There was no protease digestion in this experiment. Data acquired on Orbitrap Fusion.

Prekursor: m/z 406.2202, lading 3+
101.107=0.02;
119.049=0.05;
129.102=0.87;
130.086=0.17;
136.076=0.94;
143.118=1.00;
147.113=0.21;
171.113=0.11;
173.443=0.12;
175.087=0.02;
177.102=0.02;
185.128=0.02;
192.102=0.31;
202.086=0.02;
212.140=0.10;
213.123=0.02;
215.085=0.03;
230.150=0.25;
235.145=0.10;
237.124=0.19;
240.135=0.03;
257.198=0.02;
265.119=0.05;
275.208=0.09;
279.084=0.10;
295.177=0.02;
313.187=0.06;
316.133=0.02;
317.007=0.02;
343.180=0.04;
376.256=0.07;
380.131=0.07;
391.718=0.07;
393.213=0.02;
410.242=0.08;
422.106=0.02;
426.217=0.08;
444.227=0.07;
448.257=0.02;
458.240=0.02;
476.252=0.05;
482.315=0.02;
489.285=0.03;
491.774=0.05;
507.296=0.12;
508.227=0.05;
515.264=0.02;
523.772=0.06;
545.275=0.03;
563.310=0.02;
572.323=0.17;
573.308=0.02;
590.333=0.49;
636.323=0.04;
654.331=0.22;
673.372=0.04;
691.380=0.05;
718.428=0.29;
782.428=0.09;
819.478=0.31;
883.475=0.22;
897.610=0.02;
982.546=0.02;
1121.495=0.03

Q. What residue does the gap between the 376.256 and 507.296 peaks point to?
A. The gap comes to 131.040. The residue that fits is methionine (M), residue mass 131.040.

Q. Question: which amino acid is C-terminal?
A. That is lysine (K).

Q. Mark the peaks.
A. 147.113 y1 +K | 275.208 y2 +K | 376.256 y3 +T | 507.296 y4 +M | 654.331 y5 +M[+15.9949] | 782.428 y6 +K | 391.718 y6++ | 883.475 y7 +T | 523.772 y8++ +Y | 573.308 y9++ +V | 171.113 b2 +AV | 129.102 y1-H2O | 130.086 y1-NH3 | 257.198 y2-H2O | 489.285 y4-H2O | 590.333 y5-CH4SO | 636.323 y5-H2O | 718.428 y6-CH4SO | 819.478 y7-CH4SO | 982.546 y8-CH4SO | 491.774 y8-CH4SO++ | 515.264 y8-NH3++ | 143.118 a2 | 212.140 internal TK-H2O | 230.150 internal TK | 237.124 internal YT-CO | 265.119 internal YT | 279.084 internal M[+15.9949]M | 380.131 internal M[+15.9949]MT | 393.213 internal YTK | 508.227 internal TKM[+15.9949]M | 101.107 Imm-K | 136.076 Imm-Y

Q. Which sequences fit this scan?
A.
1. AVYTKM[+15.9949]MTKK	99%

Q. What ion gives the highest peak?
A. That's a2 at m/z 143.118, in other words the first 2 residues (AV), charge 1+, minus CO.